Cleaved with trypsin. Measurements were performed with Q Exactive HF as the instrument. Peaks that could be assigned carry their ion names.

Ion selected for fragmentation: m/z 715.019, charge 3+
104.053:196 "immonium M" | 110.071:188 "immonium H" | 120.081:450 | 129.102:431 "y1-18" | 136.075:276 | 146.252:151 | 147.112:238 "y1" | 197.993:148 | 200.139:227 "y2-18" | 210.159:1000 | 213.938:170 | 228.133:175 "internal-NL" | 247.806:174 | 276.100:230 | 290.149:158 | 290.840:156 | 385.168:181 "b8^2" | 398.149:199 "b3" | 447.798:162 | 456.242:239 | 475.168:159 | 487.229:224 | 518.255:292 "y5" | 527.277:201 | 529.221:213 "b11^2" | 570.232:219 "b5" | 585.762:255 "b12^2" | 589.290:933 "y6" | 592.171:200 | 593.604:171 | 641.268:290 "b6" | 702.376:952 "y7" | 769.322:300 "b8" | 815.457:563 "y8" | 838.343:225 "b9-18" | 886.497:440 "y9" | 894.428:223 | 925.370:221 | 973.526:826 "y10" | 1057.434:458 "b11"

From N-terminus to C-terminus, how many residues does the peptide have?
22 residues.

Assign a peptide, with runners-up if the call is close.
EMHATAGASSNLSALLANDAAK (almost certain)

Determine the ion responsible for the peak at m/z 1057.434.
m/z 1057.434 is due to b11, that is, the first 11 residues (EMHATAGASSN), charge 1+.

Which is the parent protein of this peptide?
Sorbin and SH3 domain-containing protein 1 homolog isoform X1 (LOC116305057, A0A6P8IXZ5, Actinia tenebrosa), residues 333 to 354.